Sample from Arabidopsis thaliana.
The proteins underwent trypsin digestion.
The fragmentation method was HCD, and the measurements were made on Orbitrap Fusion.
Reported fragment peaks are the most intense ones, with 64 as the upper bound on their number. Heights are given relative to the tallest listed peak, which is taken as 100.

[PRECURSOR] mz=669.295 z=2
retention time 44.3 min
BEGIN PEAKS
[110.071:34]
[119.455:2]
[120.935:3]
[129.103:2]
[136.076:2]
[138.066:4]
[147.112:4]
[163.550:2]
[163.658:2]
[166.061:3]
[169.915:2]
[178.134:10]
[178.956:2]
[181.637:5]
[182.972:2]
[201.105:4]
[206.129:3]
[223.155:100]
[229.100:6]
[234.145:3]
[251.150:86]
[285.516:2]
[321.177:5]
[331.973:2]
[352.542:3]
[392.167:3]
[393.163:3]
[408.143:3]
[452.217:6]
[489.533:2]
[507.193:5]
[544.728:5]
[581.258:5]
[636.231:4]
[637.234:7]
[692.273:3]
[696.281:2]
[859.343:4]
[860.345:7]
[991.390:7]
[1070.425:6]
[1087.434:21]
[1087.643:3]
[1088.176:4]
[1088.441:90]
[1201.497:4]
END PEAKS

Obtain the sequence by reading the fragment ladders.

Precursor m/z 669.295 at 2+ works out to 1336.575 Da neutral mass.

y ions: C-terminus first, starting mass water plus a proton (19.018):
y1 147.112: +128.094 = K
y2 234.145: +87.033 = S
y3 321.177: +87.032 = S
y4 452.217: +131.040 = M
y5 581.258: +129.041 = E
y6 696.281: +115.023 = D
y7 859.343: +163.062 = Y
y9 1087.434: +228.091 = a gap (could be M + P, or N + N, in either order)
Between the last y ion and the whole peptide (MH+): 250.15 = a gap (could be H + L/I, in either order)

That gives (250.15 Da)(228.091 Da)YDEMSSK; these steps do not settle the rest.

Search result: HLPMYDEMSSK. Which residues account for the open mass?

HL weighs 250.143, for the gap of 250.15.
PM weighs 228.093, for the gap of 228.091.
Whole peptide: calculated 1336.579 Da, measured 1336.575.

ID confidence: confident, 99%
Marked peaks: imm H (110.071), y1-H2O (129.103), imm Y (136.076), y1 (147.112), internal-PM-CO (201.105), a2 (223.155), internal-PM (229.100), y2 (234.145), b2 (251.150), y3 (321.177), y4 (452.217), internal-PMYD (507.193), y5 (581.258), internal-PMYDE (636.231), y6 (696.281), y7 (859.343), y9-NH3 (1070.425), y9 (1087.434)